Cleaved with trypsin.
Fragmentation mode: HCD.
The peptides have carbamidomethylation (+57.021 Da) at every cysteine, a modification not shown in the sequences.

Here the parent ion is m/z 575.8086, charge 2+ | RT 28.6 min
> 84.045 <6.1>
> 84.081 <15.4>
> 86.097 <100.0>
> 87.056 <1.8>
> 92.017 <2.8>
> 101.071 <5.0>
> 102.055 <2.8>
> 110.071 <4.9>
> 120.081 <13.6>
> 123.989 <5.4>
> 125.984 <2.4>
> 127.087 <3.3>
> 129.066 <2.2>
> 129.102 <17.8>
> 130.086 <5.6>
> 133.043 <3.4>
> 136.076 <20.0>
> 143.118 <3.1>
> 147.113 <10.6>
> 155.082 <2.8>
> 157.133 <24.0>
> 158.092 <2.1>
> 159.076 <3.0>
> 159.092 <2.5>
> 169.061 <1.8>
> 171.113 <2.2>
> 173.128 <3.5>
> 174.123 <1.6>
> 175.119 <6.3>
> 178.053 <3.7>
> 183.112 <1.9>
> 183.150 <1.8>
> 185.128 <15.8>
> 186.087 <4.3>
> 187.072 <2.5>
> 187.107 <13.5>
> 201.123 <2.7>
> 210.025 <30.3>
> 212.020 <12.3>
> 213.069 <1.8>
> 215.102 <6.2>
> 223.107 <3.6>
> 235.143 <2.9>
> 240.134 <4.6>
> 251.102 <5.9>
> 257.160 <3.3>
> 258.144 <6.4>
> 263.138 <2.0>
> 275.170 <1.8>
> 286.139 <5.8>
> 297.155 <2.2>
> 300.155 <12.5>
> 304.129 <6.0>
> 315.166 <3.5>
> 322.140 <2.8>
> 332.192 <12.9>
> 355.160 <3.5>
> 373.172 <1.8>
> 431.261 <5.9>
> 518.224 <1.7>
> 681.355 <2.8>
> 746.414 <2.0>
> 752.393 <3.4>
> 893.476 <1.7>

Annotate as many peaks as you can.
Imm-Q-NH3 (84.045), Imm-K-NH3 (84.081), Imm-L/I (86.097), Imm-Q (101.071), y1-H2O (129.102), y1-NH3 (130.086), Imm-Y (136.076), internal VA-CO (143.118), y1 (147.113), a2 (157.133), internal GQ-CO (158.092), internal AS (159.076), internal VA (171.113), b2 (185.128), internal GQ (186.087), internal AD (187.072), internal DV-CO (187.107), internal DV (215.102), internal SY-CO (223.107), internal YV-CO (235.143), internal SY (251.102), y2-H2O (257.160), y2-NH3 (258.144), internal YV (263.138), y2 (275.170), internal ADV (286.139), b3 (300.155), internal ASY-H2O (304.129), y3-NH3 (315.166), internal ASY (322.140), y3 (332.192), internal DVAS (373.172), y4 (431.261), y6 (681.355), y7 (752.393)

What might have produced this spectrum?
LADVASYVGQK (confidence 99%)

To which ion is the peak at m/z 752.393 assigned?
m/z 752.393 represents y7, namely the last 7 residues (ASYVGQK), charge 1+.